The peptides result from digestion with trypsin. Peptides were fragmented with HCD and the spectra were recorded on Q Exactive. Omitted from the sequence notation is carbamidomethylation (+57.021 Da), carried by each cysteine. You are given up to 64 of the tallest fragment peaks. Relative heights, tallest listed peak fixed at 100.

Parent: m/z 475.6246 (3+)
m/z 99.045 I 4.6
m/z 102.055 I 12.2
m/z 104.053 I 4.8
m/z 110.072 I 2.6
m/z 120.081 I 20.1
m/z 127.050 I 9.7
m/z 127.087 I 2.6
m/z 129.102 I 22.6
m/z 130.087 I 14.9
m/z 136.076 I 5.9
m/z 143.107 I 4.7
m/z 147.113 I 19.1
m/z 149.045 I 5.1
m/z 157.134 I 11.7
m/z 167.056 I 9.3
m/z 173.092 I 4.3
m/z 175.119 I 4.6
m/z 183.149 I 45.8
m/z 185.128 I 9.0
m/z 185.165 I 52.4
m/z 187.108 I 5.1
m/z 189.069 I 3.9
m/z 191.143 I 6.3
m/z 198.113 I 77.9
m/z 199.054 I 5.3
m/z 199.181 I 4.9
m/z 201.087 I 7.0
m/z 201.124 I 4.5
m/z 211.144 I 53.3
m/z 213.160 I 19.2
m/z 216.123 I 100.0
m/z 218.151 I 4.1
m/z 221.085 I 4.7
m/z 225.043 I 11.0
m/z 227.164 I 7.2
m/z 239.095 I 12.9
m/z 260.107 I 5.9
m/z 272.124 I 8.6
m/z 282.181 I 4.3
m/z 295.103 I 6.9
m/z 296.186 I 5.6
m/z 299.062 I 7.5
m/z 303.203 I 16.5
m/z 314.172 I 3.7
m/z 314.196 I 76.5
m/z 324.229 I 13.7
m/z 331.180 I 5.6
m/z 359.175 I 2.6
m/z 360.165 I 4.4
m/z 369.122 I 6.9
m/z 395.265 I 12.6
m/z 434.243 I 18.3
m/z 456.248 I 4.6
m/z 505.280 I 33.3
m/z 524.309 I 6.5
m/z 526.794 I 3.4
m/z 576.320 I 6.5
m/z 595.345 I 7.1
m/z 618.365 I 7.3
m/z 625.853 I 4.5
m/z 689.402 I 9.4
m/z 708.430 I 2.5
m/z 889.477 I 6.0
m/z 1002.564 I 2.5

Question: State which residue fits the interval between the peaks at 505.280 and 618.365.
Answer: The spacing comes out at 113.085. That corresponds to leucine or isoleucine (L/I), residue mass 113.084.

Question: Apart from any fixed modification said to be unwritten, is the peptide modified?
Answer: Modifications to report: none.

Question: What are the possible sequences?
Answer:
- LVPLIAEALAMGVK, very high

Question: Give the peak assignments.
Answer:
m/z 185.17: a2
m/z 505.28: y5
m/z 129.10: y1-H2O
m/z 213.16: b2
m/z 147.11: y1
m/z 434.24: y4
m/z 303.20: y3
m/z 130.09: y1-NH3
m/z 324.23: internal-PLI
m/z 395.27: internal-PLIA
m/z 102.06: Imm-E
m/z 689.40: y7
m/z 272.12: internal-AEA
m/z 618.37: y6
m/z 595.35: internal-PLIAEA
m/z 524.31: internal-PLIAE
m/z 889.48: y9
m/z 260.11: internal-AMG
m/z 104.05: Imm-M
m/z 314.17: internal-IAE
m/z 359.18: internal-AMGV
m/z 1002.56: y10

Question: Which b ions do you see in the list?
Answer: b2.

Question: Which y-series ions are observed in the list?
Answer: y1, y3, y4, y5, y6, y7, y9 and y10.